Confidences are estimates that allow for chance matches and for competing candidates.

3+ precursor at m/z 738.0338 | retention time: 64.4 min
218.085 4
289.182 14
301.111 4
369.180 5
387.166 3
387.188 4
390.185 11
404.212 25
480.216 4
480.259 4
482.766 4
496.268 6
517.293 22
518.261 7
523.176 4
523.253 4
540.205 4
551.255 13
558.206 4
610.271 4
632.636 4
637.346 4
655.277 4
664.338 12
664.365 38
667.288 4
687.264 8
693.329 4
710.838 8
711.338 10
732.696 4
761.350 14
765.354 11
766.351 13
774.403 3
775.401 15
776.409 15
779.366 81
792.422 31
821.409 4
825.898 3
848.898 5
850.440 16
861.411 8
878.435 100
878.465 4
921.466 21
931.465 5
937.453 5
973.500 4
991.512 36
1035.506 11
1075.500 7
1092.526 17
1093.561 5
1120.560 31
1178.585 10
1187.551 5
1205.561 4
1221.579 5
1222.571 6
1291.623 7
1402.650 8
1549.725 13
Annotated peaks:
  289.18 y_3
  551.26 b_5
  664.34 b_6
  779.37 b_7
  390.19 b_7(2+)
  878.44 b_8
  991.51 b_9
  496.27 b_9(2+)
  1120.56 b_10
  1291.62 b_12
  710.84 b_13(2+)
  761.35 b_7-H2O
  861.41 b_8-NH3
  973.50 b_9-H2O
  1402.65 b_13-H2O
  766.35 b_14-NH3(2+)
  850.44 a_8
  301.11 int EGN
  480.22 int HNID
  518.26 int EQFI
  711.34 b_13(2+) 13C
Ranked matches: {"LGEHNIDVLEGNEQFINAAK as its M+1 isotope": "90%"}
Mods: none | Chemical formula: C96H151N27O33 | Theoretical neutral mass: 2210.0968 Da | Intensity explained: 53% | Backbone bonds with an ion: 9 of 19 | Neutral mass: 2211.080 Da (M+1 peak)

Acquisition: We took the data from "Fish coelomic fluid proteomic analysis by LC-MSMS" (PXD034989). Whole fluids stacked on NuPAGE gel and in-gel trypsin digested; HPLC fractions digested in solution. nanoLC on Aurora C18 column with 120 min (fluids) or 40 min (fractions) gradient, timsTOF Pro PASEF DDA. Proteolytic enzyme: trypsin. The instrument in this experiment was timsTOF Pro.